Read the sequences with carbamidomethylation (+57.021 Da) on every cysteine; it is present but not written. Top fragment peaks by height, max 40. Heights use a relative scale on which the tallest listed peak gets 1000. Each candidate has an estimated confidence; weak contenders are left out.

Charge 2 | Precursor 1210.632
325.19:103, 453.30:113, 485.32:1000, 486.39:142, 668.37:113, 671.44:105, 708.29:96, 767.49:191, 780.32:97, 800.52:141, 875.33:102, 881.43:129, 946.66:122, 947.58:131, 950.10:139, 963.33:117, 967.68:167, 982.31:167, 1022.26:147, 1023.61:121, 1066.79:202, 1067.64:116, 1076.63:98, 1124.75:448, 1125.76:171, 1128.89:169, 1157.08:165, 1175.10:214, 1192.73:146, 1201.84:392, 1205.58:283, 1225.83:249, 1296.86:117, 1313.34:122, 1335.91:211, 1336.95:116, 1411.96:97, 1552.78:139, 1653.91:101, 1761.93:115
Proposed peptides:
* NPLQSQVNWQTPVQESVPLQK	0.99
Chemical formula: C107H170N30O34 | Calculated mass: 2419.2496 Da | Bond coverage: 10 of 20 | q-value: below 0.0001 | Measured neutral mass: 2419.249 Da | Residues the ladder does not order: N1-L3, S5-Q6, W9-Q10, P12-Q14, S16-V17, P18-K21
Assignments: y4 at 485.32 | y10 at 1124.75 | prec-H2O++ at 1201.84 | y11 at 1225.83 | b7 at 767.49 | y10 13C at 1125.76 | y4 13C at 486.39 | y7 at 800.52 | b8 at 881.43 | b11 at 1296.86 | b6 at 668.37 | b4 at 453.30 | y6 at 671.44 | b3 at 325.19 | y14 at 1653.91

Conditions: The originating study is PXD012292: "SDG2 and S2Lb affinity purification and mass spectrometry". Sample species: Arabidopsis thaliana. Experimental condition: material: seedlings; time: 10 days old. Digestion enzyme: trypsin. The measurements were made on Orbitrap Fusion. Expect fragment mass errors of up to 0.5 m/z.